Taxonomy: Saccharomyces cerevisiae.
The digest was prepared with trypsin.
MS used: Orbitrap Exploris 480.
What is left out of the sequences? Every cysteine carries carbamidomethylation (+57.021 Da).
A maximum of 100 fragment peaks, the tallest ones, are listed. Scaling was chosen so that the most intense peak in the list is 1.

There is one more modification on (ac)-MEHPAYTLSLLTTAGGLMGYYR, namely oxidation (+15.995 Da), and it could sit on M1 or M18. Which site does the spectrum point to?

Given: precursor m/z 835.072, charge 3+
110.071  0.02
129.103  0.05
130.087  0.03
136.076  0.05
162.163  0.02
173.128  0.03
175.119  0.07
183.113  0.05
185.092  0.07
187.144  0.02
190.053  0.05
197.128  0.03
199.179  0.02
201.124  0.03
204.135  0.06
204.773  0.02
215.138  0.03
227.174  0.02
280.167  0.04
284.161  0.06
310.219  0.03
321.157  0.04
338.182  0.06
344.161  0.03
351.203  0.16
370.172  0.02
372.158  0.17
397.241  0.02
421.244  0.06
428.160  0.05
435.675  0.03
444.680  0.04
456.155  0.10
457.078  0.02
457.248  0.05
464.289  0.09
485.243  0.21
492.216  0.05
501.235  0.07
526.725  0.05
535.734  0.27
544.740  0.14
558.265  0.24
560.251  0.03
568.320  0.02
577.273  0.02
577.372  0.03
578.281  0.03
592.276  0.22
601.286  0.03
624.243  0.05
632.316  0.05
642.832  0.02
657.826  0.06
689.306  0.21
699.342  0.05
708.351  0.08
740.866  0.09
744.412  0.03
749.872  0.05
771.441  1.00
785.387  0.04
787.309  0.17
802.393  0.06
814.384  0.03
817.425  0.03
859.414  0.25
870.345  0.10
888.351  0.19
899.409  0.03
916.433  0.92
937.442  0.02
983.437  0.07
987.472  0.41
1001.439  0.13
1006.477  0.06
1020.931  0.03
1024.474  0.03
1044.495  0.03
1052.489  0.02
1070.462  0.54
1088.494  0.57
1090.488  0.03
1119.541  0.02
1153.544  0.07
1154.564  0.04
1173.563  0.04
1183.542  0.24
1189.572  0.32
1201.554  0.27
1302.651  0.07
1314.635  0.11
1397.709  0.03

With the modification on M1 there is a fit to y8 at 916.433, y9 at 987.472 and y11 at 1189.572; with it on M18 there is not. M1 is the modified position, so the peptide reads (ac)-M(ox)EHPAYTLSLLTTAGGLMGYYR.

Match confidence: 0.99
What each peak is:
mz,ion
110.071,Imm-H
136.076,Imm-Y
173.128,int. LS-CO
175.119,y1
183.113,int. LS-H2O
187.144,int. TL-CO
190.053,b1
197.128,int. TL-H2O
199.179,int. LL-CO
201.124,int. LS
215.138,int. TL
227.174,int. LL
321.157,y2-NH3
338.182,y2
428.160,a3
435.675,b7-H2O++
444.680,b7++
456.155,b3
492.216,b8-H2O++
535.734,b9-H2O++
544.740,b9++
558.265,y4
592.276,b10-H2O++
601.286,b10++
624.243,b5
657.826,b11++
689.306,y5
699.342,b12-H2O++
708.351,b12++
749.872,b13-H2O++
785.387,b14-H2O++
787.309,b6
802.393,y6
859.414,y7
870.345,b7-H2O
888.351,b7
899.409,y8-NH3
916.433,y8
937.442,b8-CH4SO
983.437,b8-H2O
987.472,y9
1001.439,b8
1024.474,b9-CH4SO
1070.462,b9-H2O
1173.563,a10
1183.542,b10-H2O
1189.572,y11
1201.554,b10
1302.651,y12
1314.635,b11